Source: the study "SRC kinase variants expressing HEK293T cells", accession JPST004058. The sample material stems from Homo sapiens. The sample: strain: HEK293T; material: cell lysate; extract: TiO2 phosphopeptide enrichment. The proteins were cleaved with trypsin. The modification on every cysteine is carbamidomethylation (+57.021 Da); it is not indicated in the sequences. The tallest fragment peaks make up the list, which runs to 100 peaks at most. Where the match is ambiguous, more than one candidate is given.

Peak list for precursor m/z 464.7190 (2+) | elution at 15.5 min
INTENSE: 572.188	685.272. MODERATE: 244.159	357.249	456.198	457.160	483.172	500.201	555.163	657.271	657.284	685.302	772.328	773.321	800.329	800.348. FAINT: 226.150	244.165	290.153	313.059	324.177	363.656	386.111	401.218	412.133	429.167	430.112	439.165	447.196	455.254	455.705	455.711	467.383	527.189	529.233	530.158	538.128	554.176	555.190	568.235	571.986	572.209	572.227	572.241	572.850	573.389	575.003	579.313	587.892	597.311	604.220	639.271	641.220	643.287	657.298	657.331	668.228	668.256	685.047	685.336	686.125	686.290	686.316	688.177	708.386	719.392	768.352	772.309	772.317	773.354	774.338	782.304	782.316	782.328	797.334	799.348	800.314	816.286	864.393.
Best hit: RGY[+79.9663]DLPK, probability 98%
Modifications: phosphorylation on Y3
Formula: C38H62N11O14P
Calculated mass: 927.4215 Da
Share of listed intensity explained: 52%
Backbone bonds with an ion: 5 of 6
Measured neutral mass: 927.423 Da
Peak identities:
  244.165 y2
  357.249 y3
  772.328 y6
  457.160 b3
  572.188 b4
  685.272 b5
  782.328 b6
  455.254 y4-NH3
  554.176 b4-H2O
  555.163 b4-NH3
  429.167 a3
  455.711 prec-H2O++